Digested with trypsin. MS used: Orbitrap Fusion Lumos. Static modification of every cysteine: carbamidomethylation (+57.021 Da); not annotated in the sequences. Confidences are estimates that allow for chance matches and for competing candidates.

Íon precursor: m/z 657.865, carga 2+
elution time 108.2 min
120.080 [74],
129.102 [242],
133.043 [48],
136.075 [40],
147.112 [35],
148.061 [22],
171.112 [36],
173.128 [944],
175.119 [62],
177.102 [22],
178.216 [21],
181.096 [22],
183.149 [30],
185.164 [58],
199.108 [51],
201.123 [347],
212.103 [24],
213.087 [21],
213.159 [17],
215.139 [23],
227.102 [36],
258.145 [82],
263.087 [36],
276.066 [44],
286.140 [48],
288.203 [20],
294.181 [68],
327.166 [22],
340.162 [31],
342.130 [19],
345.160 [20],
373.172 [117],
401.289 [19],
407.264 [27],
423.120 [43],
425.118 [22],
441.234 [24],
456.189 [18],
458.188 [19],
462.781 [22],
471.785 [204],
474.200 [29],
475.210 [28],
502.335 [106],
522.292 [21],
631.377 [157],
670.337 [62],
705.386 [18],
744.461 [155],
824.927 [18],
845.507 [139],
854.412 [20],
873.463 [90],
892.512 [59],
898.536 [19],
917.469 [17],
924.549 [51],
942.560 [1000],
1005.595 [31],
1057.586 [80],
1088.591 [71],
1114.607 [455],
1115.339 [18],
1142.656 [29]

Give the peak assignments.
171.112,int(LG)
173.128,a2
175.119,y1
181.096,int(PT-H2O)
199.108,int(PT)
201.123,b2
213.087,int(DP)
215.139,int(TL)
258.145,b3
286.140,int(LGD)
288.203,y2
373.172,b4
401.289,y3
441.234,int(PTLE)
462.781,y8-H2O²⁺
471.785,y8²⁺
502.335,y4
631.377,y5
744.461,y6
845.507,y7
924.549,y8-H2O
942.560,y8
1057.586,y9
1114.607,y10

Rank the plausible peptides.
SLGDPTLETLLR
Match confidence: high

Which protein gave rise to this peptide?
Lipase maturation factor 2 (LMF2, Q9BU23), residues 589 to 600.

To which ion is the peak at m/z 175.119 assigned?
Ion: y1. m/z: 175.119. Corresponds to the last residue (R), charge 1+.

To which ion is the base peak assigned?
The annotation at m/z 942.560 is y8, which stands for the last 8 residues (PTLETLLR), charge 1+.